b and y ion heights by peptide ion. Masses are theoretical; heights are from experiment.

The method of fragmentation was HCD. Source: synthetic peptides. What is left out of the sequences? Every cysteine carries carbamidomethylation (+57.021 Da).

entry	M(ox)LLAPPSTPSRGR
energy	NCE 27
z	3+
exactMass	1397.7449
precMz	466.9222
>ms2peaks
[175.119:8] [y1]
[232.140:4] [y2]
[261.127:204] [b2]
[286.667:6] [y5^2]
[337.191:4] [y6^2]
[374.211:218] [b3]
[380.707:9] [y7^2]
[429.233:102] [y8^2]
[445.248:41] [b4]
[477.759:999] [y9^2]
[513.278:877] [y10^2]
[569.820:920] [y11^2]
[572.326:20] [y5]
[626.362:110] [y12^2]
[673.374:4] [y6]
[760.406:5] [y7]
[857.459:23] [y8]
[954.512:5] [y9]
//

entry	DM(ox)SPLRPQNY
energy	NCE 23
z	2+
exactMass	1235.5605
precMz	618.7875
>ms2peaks
[182.081:68] [y1]
[263.070:658] [b2]
[296.124:210] [y2]
[350.102:419] [b3]
[424.183:15] [y3]
[444.240:98] [y7^2]
[447.154:18] [b4]
[471.229:46] [b8^2]
[487.756:91] [y8^2]
[521.235:870] [y4]
[528.251:380] [b9^2]
[560.238:82] [b5]
[561.274:34] [y9^2]
[677.337:200] [y5]
[716.340:999] [b6]
[790.421:47] [y6]
[813.392:16] [b7]
[887.473:826] [y7]
[941.451:291] [b8]
[974.505:773] [y8]
[1055.494:75] [b9]
//

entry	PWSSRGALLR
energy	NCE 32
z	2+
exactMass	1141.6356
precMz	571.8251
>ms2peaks
[175.119:999] [y1]
[284.139:291] [b2]
[288.203:36] [y2]
[371.171:50] [b3]
[371.685:33] [b7^2]
[386.743:58] [y7^2]
[401.287:22] [y3]
[428.227:69] [b8^2]
[430.259:63] [y8^2]
[472.324:24] [y4]
[484.769:63] [b9^2]
[523.299:91] [y9^2]
[529.346:178] [y5]
[614.305:76] [b5]
[671.326:26] [b6]
[742.363:23] [b7]
[855.447:166] [b8]
[859.511:48] [y8]
[968.531:431] [b9]
[1045.590:42] [y9]
//

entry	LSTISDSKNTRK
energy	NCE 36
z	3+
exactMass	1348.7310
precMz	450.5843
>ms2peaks
[147.113:660] [y1]
[201.123:215] [b2]
[303.214:106] [y2]
[367.219:282] [y6^2]
[404.262:91] [y3]
[468.249:504] [y8^2]
[518.305:558] [y4]
[575.315:106] [y10^2]
[618.831:106] [y11^2]
[646.399:86] [y5]
[733.432:473] [y6]
[848.458:284] [y7]
[935.490:999] [y8]
[1048.575:111] [y9]
//

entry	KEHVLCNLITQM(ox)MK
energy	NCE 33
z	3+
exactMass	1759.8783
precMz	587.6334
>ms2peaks
[147.113:216] [y1]
[258.145:64] [b2]
[278.153:36] [y2]
[327.651:46] [y5^2]
[384.193:165] [y6^2]
[384.197:165] [b6^2]
[395.204:67] [b3]
[425.189:206] [y3]
[441.219:380] [b7^2]
[494.272:145] [b4]
[497.757:273] [y8^2]
[497.761:273] [b8^2]
[553.247:145] [y4]
[607.356:191] [b5]
[654.295:999] [y5]
[752.378:56] [y12^2]
[767.379:655] [y6]
[767.387:655] [b6]
[880.463:89] [y7]
[881.430:391] [b7]
[994.506:301] [y8]
[994.514:301] [b8]
//

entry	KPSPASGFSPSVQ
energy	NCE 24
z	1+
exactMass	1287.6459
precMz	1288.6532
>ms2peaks
[313.187:31] [b3]
[430.230:79] [y4]
[481.277:90] [b5]
[517.262:31] [y5]
[568.309:88] [b6]
[625.330:73] [b7]
[772.399:292] [b8]
[808.384:48] [y8]
[859.431:702] [b9]
[956.484:35] [b10]
[976.473:309] [y10]
[1043.516:73] [b11]
[1063.505:603] [y11]
[1142.584:999] [b12]
[1160.558:296] [y12]
//

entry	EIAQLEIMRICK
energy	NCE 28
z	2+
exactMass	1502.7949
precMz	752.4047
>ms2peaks
[147.113:100] [y1]
[243.134:285] [b2]
[307.143:319] [y2]
[314.171:88] [b3]
[420.228:101] [y3]
[442.230:269] [b4]
[531.794:54] [y8^2]
[542.795:34] [b9^2]
[555.314:151] [b5]
[576.329:195] [y4]
[595.823:285] [y9^2]
[631.341:999] [y10^2]
[679.352:31] [b11^2]
[684.356:117] [b6]
[687.883:133] [y11^2]
[707.369:362] [y5]
[797.440:60] [b7]
[820.453:413] [y6]
[928.481:27] [b8]
[949.496:800] [y7]
[1062.580:557] [y8]
[1084.582:94] [b9]
[1190.638:215] [y9]
[1197.666:150] [b10]
[1261.676:269] [y10]
[1357.697:86] [b11]
//